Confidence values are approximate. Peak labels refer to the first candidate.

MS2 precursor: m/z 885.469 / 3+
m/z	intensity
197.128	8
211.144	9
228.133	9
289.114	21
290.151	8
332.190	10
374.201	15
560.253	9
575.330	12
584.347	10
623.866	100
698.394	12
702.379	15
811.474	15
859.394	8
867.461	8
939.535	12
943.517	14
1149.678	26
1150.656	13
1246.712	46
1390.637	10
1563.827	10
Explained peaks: int PL at 211.144, b2 at 228.133, y10++ at 575.330, y5 at 584.347, y11++ at 623.866, y6 at 698.394, y7 at 811.474, y8 at 939.535, y10 at 1149.678, y11 at 1246.712, b14-H2O at 1390.637
Candidates, best first: {"QVGASVDYLGTPGYPPLQINPAQIR": "90%"}
Formula: C120H188N32O36
Share of listed intensity explained: 65%
Cleavages seen: 7 of 24
Protein's organism: Cupriavidus metallidurans

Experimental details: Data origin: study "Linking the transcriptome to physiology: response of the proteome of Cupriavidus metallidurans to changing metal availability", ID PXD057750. The sample material stems from Cupriavidus metallidurans CH34. Experimental condition: medium: Tris-buffered mineral salt medium with sodium gluconate. The proteins were cleaved with trypsin. These are HCD spectra acquired on Orbitrap Exploris 480.